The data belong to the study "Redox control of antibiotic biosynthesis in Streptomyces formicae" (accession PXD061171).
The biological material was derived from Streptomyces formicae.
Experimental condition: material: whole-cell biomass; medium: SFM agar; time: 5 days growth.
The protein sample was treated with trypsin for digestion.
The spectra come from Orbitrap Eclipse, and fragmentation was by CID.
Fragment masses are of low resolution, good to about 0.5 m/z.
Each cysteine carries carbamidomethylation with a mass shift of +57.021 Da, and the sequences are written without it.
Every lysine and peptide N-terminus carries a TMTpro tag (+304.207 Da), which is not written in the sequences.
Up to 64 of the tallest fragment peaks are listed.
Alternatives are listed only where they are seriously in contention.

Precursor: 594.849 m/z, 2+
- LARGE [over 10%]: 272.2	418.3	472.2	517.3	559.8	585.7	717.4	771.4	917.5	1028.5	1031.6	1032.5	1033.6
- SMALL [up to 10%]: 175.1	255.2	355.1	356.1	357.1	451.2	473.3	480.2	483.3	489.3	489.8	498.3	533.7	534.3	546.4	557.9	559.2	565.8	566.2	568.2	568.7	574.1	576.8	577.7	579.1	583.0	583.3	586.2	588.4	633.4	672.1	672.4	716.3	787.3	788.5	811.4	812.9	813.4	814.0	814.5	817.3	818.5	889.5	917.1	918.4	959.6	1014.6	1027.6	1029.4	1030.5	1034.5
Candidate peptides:
#1 IVAEAEPR, 0.99
Modified residues: only the fixed ones | Explained intensity: 55%
Assigned peaks: {"175.1": "y(1)", "272.2": "y(2)", "472.2": "y(4)", "672.4": "y(6)", "771.4": "y(7)", "418.3": "b(1)", "517.3": "b(2)", "588.4": "b(3)", "717.4": "b(4)", "788.5": "b(5)", "917.5": "b(6)", "1014.6": "b(7)", "255.2": "y(2)-NH3", "583.3": "y(5)-H2O", "489.3": "a(2)", "889.5": "a(6)", "585.7": "p-H2O++", "473.3": "y(4) M+1", "918.4": "b(6) M+1"}